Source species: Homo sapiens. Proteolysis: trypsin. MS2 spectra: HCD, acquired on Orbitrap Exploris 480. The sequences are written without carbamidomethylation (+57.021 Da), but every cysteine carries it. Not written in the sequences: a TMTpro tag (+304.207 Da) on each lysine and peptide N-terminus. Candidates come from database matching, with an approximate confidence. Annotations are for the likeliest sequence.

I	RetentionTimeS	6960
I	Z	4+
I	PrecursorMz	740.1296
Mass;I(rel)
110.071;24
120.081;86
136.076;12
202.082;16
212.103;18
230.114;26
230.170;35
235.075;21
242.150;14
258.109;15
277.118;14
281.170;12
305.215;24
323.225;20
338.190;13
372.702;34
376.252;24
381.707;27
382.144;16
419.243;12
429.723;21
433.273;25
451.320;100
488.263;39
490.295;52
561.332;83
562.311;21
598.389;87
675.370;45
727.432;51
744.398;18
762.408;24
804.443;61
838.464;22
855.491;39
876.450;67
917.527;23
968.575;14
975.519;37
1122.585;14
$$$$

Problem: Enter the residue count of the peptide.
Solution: Peptide length = 21 residues.

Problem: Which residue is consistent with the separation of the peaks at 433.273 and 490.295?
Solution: Subtraction gives 57.022, which matches the residue mass of glycine (G) (57.021).

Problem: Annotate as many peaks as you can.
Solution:
451.320 y1
598.389 y2
727.432 y3
855.491 y4
968.575 y5
376.252 b1
433.273 b2
490.295 b3
561.332 b4
675.370 b5
762.408 b6
876.450 b7
975.519 b8
1122.585 b9
838.464 y4-NH3
419.243 y4-H2O²⁺
744.398 b6-H2O
202.082 int NS
212.103 int QT-H2O
230.114 int QT
235.075 int SM[Oxidation]
242.150 int QI
258.109 int EQ
277.118 int FE
382.144 int FSM[Oxidation]
120.081 imm(F)
305.215 whole tag

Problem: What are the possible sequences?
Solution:
1. AGGANSNVFSM[Oxidation]FEQTQIQEFK (99%)

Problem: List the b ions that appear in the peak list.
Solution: b1, b2, b3, b4, b5, b6, b7, b8 and b9.

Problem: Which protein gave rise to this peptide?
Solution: Myosin regulatory light chain 2, ventricular/cardiac muscle isoform (MYL2, P10916), residues 10 to 30.

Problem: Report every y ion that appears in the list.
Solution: y1, y2, y3, y4 and y5.